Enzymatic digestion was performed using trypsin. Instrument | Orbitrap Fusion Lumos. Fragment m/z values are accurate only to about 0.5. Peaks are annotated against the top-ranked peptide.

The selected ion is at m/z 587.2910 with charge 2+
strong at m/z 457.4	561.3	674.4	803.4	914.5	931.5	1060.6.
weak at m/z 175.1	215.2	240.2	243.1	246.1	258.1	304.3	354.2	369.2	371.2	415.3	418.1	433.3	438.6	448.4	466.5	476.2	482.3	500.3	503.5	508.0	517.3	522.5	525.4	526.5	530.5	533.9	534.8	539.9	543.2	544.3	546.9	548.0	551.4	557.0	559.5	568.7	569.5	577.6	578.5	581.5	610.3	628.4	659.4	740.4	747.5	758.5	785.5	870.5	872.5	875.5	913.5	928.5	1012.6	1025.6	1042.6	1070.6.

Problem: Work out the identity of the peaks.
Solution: 175.1 y1, 215.2 a2, 243.1 b2, 304.3 y2, 354.2 b3-NH3, 371.2 b3, 415.3 y3-H2O, 433.3 y3, 457.4 y7-H2O^2+, 466.5 y7^2+, 482.3 b4-H2O, 500.3 b4, 543.2 y4-H2O, 544.3 y4-NH3, 561.3 y4, 578.5 precursor-H2O^2+, 674.4 y5, 785.5 y6-H2O, 803.4 y6, 870.5 b7, 913.5 y7-H2O, 914.5 y7-NH3, 931.5 y7, 1042.6 y8-H2O, 1060.6 y8

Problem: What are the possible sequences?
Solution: LEQELQEER - 0.99

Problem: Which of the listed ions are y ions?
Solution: y1, y2, y3, y4, y5, y6, y7 and y8.